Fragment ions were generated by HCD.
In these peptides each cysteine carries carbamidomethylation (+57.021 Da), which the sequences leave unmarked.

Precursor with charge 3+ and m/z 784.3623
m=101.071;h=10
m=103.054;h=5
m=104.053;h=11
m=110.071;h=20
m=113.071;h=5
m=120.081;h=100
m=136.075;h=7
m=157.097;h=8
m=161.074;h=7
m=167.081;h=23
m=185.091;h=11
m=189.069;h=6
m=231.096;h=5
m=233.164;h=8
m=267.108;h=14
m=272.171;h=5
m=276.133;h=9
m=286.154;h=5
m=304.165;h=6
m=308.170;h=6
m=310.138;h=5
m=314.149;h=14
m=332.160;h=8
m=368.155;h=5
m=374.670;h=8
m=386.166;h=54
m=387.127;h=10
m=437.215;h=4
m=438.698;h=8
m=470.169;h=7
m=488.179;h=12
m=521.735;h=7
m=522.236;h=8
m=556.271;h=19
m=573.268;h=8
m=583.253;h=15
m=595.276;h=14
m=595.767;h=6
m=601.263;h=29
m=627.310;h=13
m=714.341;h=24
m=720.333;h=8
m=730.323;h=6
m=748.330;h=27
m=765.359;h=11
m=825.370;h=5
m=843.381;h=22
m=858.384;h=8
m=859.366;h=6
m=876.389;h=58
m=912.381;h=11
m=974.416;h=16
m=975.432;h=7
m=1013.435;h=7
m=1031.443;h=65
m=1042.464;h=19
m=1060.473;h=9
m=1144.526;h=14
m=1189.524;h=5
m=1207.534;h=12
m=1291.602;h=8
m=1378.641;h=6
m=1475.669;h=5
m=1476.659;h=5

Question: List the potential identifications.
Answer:
1. CPETLFQPSFIGMESAGIHET [high, 99%]

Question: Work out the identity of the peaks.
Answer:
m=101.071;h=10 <Imm-Q>
m=103.054;h=5 <?>
m=104.053;h=11 <Imm-M>
m=110.071;h=20 <Imm-H>
m=113.071;h=5 <?>
m=120.081;h=100 <Imm-F>
m=136.075;h=7 <?>
m=157.097;h=8 <internal-PS-CO>
m=161.074;h=7 <internal-GM-CO>
m=167.081;h=23 <internal-PS-H2O>
m=185.091;h=11 <internal-PS>
m=189.069;h=6 <internal-GM>
m=231.096;h=5 <y2-H2O>
m=233.164;h=8 <?>
m=267.108;h=14 <internal-HE>
m=272.171;h=5 <?>
m=276.133;h=9 <internal-FQ>
m=286.154;h=5 <?>
m=304.165;h=6 <?>
m=308.170;h=6 <internal-GIH>
m=310.138;h=5 <?>
m=314.149;h=14 <internal-PSF-H2O>
m=332.160;h=8 <internal-PSF>
m=368.155;h=5 <y3-H2O>
m=374.670;h=8 <?>
m=386.166;h=54 <y3>
m=387.127;h=10 <?>
m=437.215;h=4 <internal-GIHE>
m=438.698;h=8 <?>
m=470.169;h=7 <b4-H2O>
m=488.179;h=12 <b4>
m=521.735;h=7 <?>
m=522.236;h=8 <?>
m=556.271;h=19 <y5>
m=573.268;h=8 <a5>
m=583.253;h=15 <b5-H2O>
m=595.276;h=14 <?>
m=595.767;h=6 <?>
m=601.263;h=29 <b5>
m=627.310;h=13 <y6>
m=714.341;h=24 <y7>
m=720.333;h=8 <a6>
m=730.323;h=6 <b6-H2O>
m=748.330;h=27 <b6>
m=765.359;h=11 <?>
m=825.370;h=5 <y8-H2O>
m=843.381;h=22 <y8>
m=858.384;h=8 <b7-H2O>
m=859.366;h=6 <b7-NH3>
m=876.389;h=58 <b7>
m=912.381;h=11 <?>
m=974.416;h=16 <y9>
m=975.432;h=7 <?>
m=1013.435;h=7 <y10-H2O>
m=1031.443;h=65 <y10>
m=1042.464;h=19 <b9-H2O>
m=1060.473;h=9 <b9>
m=1144.526;h=14 <y11>
m=1189.524;h=5 <b10-H2O>
m=1207.534;h=12 <b10>
m=1291.602;h=8 <y12>
m=1378.641;h=6 <?>
m=1475.669;h=5 <y14>
m=1476.659;h=5 <?>

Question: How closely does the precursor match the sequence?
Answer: The expected m/z is 784.3609, making the error +1.7 ppm.